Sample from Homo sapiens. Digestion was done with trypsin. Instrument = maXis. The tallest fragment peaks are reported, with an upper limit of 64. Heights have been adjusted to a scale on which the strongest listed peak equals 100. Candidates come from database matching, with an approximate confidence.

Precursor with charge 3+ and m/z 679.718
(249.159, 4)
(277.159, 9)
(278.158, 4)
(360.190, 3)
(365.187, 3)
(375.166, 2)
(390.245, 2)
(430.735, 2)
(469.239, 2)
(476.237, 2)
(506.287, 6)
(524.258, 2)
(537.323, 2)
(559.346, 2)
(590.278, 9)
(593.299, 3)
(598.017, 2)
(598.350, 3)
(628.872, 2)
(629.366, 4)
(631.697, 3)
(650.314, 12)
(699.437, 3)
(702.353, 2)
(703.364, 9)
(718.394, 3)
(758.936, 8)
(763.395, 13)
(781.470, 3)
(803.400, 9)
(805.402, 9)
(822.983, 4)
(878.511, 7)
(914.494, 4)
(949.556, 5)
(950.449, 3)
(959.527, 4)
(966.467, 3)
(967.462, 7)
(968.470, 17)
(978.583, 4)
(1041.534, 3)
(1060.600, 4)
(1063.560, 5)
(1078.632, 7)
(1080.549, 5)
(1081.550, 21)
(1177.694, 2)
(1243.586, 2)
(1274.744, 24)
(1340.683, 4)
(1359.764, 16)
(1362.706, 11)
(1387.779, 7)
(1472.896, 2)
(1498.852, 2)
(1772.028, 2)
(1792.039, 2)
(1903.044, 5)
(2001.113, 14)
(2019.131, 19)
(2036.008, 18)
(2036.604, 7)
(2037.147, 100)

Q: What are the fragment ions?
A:
  375.166 b4-18
  430.735 b8(2+)
  559.346 y5
  598.017 y15(3+)
  598.350 y15(3+) M+1
  628.872 y11-18(2+)
  629.366 y11-17(2+)
  631.697 y16(3+)
  650.314 b6
  758.936 y13(2+)
  763.395 b7
  822.983 y14(2+)
  878.511 y7
  959.527 b9
  1060.600 y9-18
  1078.632 y9
  1177.694 y10
  1274.744 y11
  1498.852 y13-18
  1792.039 y15
  2037.147 p

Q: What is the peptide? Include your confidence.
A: GSTFKEIPVTVYRPTLTK
Estimated confidence: almost certain, 99%